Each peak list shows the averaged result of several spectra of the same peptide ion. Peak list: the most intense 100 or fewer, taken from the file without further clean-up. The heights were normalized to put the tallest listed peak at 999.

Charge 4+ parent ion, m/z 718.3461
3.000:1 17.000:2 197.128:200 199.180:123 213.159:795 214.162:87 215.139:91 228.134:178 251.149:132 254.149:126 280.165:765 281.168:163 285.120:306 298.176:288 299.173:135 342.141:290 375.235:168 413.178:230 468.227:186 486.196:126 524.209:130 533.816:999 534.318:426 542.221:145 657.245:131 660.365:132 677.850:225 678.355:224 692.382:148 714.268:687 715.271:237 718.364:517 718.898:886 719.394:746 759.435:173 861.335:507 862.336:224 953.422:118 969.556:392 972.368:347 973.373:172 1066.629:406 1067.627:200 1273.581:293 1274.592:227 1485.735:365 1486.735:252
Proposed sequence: IVVTDADDALRQGMPVTVQFGDEAGHE
P(correct): 90%
Calculated mass: 2869.3552 Da; Explained intensity: 52%; Bond coverage: 10 of 26; Protein match: UPF0194 membrane protein YbhG (ybhG, P75777); Position in protein: 306-332; Protein's organism: Escherichia coli
Identified fragments: int. PV = 197.128, b2 = 213.159, b2 isotope = 214.162, int. VQ = 228.134, int. PVT-H2O = 280.165, int. PVT-H2O isotope = 281.168, y2 = 285.120, int. PVT = 298.176, y3 = 342.141, y4 = 413.178, y9-H2O++ = 486.196, y5-H2O = 524.209, y5 = 542.221, y6 = 657.245, b13++ = 677.850, b13++ isotope = 678.355, y7 = 714.268, y7 isotope = 715.271, y8 = 861.335, y8 isotope = 862.336, y9-NH3 = 972.368, y9-NH3 isotope = 973.373, b14 = 1485.735, b14 isotope = 1486.735

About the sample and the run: Source organism: Escherichia coli. Fragmentation | HCD.